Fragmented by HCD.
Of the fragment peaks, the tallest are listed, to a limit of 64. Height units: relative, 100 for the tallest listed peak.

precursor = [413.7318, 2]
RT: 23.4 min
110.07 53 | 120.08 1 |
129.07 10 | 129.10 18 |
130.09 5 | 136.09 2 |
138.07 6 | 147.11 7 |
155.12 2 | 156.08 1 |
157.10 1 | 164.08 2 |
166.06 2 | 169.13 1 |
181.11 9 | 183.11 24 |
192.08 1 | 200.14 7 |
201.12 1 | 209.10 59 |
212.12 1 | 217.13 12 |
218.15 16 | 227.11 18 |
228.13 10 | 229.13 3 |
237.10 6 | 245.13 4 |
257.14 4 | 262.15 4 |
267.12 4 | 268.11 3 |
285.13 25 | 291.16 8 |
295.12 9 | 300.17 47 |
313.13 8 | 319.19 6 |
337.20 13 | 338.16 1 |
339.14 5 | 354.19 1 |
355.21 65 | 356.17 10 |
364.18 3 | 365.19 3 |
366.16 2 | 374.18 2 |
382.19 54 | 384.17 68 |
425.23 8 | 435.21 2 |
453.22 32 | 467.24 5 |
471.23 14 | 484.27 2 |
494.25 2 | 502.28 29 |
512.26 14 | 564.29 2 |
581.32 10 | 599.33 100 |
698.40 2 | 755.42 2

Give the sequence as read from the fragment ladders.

Precursor neutral mass is 825.449 Da (m/z 413.7318, charge state 2+).

Beginning at water plus a proton (19.018), read the y ions from the C-terminus:
y1 147.11: +128.09 = K
y2 218.15: +71.04 = A
y3 355.21: +137.06 = H
y4 502.28: +147.07 = F
y5 599.33: +97.05 = P
y6 698.40: +99.07 = V
y7 755.42: +57.02 = G
Intact peptide (MH+) less the final y ion: 71.04 = A

b series, read from the N-terminus, beginning at a proton (1.007):
b? 129.07: +128.06 = a gap, perhaps Q, or A + G
b? 228.13: +99.06 = V

The match is AGVPFHAK (calculated mass 825.450 Da).

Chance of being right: 99%
Fragment assignments: {"y1": 147.11, "y2": 218.15, "y3": 355.21, "y4": 502.28, "y5": 599.33, "y5^2+": 300.17, "y6": 698.40, "y7": 755.42, "b2": 129.07, "b3": 228.13, "y1-H2O": 129.10, "y1-NH3": 130.09, "y2-NH3": 201.12, "y3-H2O": 337.20, "y4-H2O": 484.27, "a3": 200.14, "internal GV": 157.10, "internal HA-CO": 181.11, "internal HA": 209.10, "internal PF-CO": 217.13, "internal PF": 245.13, "internal FH-CO": 257.14, "internal FH": 285.13, "internal FHA": 356.17, "internal PFH": 382.19, "internal PFHA": 453.22, "imm H": 110.07, "imm F": 120.08}